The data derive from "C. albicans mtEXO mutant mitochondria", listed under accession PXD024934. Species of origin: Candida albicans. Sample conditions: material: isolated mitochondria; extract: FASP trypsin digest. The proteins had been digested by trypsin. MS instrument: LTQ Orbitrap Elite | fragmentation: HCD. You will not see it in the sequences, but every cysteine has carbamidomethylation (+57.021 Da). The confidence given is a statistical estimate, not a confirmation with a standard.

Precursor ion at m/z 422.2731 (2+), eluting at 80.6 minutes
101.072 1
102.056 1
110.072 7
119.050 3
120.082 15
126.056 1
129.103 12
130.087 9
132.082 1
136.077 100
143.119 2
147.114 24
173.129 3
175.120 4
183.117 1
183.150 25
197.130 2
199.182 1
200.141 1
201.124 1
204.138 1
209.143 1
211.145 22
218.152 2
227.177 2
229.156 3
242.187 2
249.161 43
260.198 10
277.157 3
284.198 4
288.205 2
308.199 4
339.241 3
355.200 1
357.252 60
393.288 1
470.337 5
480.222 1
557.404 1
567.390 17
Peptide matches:
#1 YLPLPLK 0.99
PTMs: none
Chemical formula: C43H70N8O9
Calculated mass: 842.5266 Da
Bonds covered: 5 of 6
Protein: Uncharacterized protein (NSG2, A0A1D8PJM6)
Protein positions: 110-116
Protein's organism: Candida albicans
Precursor neutral mass: 842.532 Da
Stretches of unproven order: Y1-L2
Fragment ions:
101.072 1 unassigned
102.056 1 unassigned
110.072 7 unassigned
119.050 3 unassigned
120.082 15 unassigned
126.056 1 unassigned
129.103 12 y1-H2O
130.087 9 y1-NH3
132.082 1 unassigned
136.077 100 immonium Y
143.119 2 unassigned
147.114 24 y1
173.129 3 unassigned
175.120 4 unassigned
183.117 1 unassigned
183.150 25 int LP-CO
197.130 2 unassigned
199.182 1 unassigned
200.141 1 unassigned
201.124 1 unassigned
204.138 1 unassigned
209.143 1 unassigned
211.145 22 int LP
218.152 2 unassigned
227.177 2 unassigned
229.156 3 unassigned
242.187 2 y2-H2O
249.161 43 a2
260.198 10 y2
277.157 3 b2
284.198 4 y5²⁺
288.205 2 unassigned
308.199 4 int PLP
339.241 3 y3-H2O
355.200 1 unassigned
357.252 60 y3
393.288 1 unassigned
470.337 5 y4
480.222 1 unassigned
557.404 1 unassigned
567.390 17 y5